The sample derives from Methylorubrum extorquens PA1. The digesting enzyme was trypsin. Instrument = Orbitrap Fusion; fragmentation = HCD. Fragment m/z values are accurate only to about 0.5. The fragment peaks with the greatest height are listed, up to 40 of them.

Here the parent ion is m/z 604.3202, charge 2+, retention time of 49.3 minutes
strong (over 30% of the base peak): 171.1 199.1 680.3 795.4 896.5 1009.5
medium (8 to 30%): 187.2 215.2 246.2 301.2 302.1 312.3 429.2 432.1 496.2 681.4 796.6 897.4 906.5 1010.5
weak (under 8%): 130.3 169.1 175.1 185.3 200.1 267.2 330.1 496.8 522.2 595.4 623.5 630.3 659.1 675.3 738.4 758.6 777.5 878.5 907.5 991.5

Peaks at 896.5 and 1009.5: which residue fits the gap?
Gap: 113.0 | Match: leucine or isoleucine (L/I) | Residue mass: 113.1

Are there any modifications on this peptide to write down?
No, none.

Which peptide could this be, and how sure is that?
* VVLTDGTFEAR	99%

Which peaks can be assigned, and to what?
a2	171.1
y1	175.1
b2	199.1
y2	246.2
b3	312.3
y9-H2O^2	496.2
y4	522.2
parent-H2O^2	595.4
y5	623.5
y6	680.3
y6 isotope	681.4
y7-H2O	777.5
y7	795.4
y7 isotope	796.6
y8-H2O	878.5
y8	896.5
y8 isotope	897.4
y9-H2O	991.5
y9	1009.5
y9 isotope	1010.5

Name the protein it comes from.
NifU family protein (BK022_10480, A0A1S1P615), residues 21 to 31 (shared; other genes: 1).

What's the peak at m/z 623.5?
The signal at m/z 623.5 is annotated y5: the last 5 residues (TFEAR), charge 1+.

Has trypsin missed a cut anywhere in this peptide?
Missed sites: 0.

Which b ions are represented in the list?
b2 and b3.